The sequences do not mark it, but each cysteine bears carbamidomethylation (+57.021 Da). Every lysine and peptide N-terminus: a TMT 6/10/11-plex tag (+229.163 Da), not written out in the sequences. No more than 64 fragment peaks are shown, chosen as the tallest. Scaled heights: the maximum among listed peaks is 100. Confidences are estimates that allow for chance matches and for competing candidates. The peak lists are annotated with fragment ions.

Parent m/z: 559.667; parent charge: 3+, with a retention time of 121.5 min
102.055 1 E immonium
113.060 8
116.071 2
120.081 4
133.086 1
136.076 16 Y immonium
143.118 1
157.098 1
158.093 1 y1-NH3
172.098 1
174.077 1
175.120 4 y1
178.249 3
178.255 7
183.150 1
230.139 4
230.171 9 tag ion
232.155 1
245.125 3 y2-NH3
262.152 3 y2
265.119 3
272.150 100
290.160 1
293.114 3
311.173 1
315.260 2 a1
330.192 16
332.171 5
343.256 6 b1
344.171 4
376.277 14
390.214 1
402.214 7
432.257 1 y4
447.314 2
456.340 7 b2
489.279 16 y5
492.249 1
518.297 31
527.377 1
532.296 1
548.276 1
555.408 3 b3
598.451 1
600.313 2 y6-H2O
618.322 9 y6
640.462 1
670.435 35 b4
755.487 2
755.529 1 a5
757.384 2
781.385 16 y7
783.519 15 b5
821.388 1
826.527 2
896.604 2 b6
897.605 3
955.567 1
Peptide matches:
#1 LIVDLIYEGGISR: confident, 99%
PTMs: only the fixed ones; Molecular formula: C74[13C]4H130N17[15N]O22; Share of listed intensity explained: 39%; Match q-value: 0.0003; From protein: Ketol-acid reductoisomerase (NADP(+)) (ilvC, B8FU98); Protein positions: 234-246; Taxon: Desulfitobacterium hafniense; Observed mass: 1675.979 Da

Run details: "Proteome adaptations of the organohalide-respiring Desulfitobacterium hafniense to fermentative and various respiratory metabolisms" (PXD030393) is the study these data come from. The sample originates from Desulfitobacterium hafniense DCB-2. Sample conditions: strain: DCB-2; material: cells; extract: OFF-Gel peptide fraction; fraction: 01. The peptides result from digestion with trypsin. Fragmentation was carried out by HCD, with Orbitrap Fusion Lumos as the instrument.